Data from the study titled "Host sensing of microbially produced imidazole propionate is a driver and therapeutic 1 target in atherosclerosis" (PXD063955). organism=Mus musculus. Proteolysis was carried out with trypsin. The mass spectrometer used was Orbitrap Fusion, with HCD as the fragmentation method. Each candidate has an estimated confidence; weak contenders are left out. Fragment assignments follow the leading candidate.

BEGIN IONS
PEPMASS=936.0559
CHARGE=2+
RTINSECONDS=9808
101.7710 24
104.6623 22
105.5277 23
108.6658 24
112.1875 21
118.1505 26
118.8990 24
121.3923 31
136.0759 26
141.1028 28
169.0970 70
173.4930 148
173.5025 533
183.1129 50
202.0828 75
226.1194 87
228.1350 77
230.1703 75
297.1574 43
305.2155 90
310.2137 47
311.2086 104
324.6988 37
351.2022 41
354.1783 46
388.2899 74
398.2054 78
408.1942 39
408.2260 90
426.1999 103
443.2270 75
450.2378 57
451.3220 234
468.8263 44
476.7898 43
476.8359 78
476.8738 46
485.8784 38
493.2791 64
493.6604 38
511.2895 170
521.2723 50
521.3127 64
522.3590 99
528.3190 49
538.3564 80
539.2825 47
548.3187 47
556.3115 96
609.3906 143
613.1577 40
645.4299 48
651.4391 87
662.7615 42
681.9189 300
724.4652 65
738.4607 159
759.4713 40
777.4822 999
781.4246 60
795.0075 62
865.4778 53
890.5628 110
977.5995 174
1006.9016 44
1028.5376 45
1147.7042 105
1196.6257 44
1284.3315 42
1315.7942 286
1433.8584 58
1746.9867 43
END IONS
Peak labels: 451.3220 is y1 | 522.3590 is y2 | 609.3906 is y3 | 777.4822 is y5 | 890.5628 is y6 | 977.5995 is y7 | 1147.7042 is y9 | 1315.7942 is y11 | 443.2270 is b5 | 556.3115 is b6 | 781.4246 is b9 | 759.4713 is y5-H2O | 426.1999 is b5-NH3 | 539.2825 is b6-NH3 | 528.3190 is a6 | 226.1194 is PAG internal | 305.2155 is whole tag
First choice: LGASNLPAGISLPASAK[TMTpro]
Conf.: probable, 90%
Molecular formula: C77[13C]7H144N20[15N]2O25
Calculated monoisotopic mass: 1870.0849 Da
Precursor mass error: +6.6 ppm
Intensity explained: 42%
Source protein: Amino acid transporter heavy chain SLC3A2 (Slc3a2, P10852)
Location: 471-487
Measured neutral mass: 1870.097 Da